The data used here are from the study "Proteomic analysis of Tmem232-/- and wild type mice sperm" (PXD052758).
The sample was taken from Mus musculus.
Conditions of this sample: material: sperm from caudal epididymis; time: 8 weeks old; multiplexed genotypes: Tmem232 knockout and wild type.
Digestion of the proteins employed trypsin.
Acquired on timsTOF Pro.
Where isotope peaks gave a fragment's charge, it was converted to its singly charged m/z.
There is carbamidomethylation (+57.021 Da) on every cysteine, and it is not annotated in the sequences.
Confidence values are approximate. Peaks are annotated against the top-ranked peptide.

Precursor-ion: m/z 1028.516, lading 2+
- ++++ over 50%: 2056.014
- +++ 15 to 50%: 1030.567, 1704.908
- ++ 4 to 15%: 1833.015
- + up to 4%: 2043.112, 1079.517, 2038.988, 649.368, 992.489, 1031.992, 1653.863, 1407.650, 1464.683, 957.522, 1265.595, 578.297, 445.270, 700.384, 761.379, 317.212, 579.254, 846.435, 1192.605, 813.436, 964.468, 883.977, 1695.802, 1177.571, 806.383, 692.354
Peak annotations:
y3 317.212
y4 445.270
y6 649.368
y11 1265.595
b5 579.254
b6 692.354
b10 1177.571
b12 1407.650
b13 1464.683
b14 2+ 806.383
y7-NH3 761.379
parent 2056.014
ID: GITCFLVDRDTEGFQIGK, high
Molecular formula: C90H142N24O29S | Monoisotopic mass: 2055.0095 Da | Share of listed intensity explained: 59% | Backbone bonds with an ion: 8 of 17 | Protein's organism: Mus musculus